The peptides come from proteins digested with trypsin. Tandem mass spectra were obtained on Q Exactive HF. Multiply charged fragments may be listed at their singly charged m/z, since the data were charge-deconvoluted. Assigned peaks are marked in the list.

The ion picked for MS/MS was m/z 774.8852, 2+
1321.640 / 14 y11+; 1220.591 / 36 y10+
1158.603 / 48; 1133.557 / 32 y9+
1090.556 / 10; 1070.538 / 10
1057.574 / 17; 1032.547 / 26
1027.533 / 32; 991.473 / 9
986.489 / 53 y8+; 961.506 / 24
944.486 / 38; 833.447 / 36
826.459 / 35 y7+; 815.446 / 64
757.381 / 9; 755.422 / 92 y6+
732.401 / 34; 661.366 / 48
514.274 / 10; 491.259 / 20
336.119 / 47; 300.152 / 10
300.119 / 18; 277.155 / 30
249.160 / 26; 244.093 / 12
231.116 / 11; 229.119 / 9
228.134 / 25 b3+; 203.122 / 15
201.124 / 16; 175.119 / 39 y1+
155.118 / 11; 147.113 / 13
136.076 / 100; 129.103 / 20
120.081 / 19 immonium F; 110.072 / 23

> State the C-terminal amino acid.
R (arginine).

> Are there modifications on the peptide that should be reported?
Yes. The peptide carries the following: carbamidomethylation on C7.

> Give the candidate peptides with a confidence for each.
AGVTSFC[Carbamidomethyl]APPTVWR, near certain

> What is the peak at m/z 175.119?
The peak at m/z 175.119 belongs to y1+, i.e. the last residue (R), charge 1+.

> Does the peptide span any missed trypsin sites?
Missed sites: 0.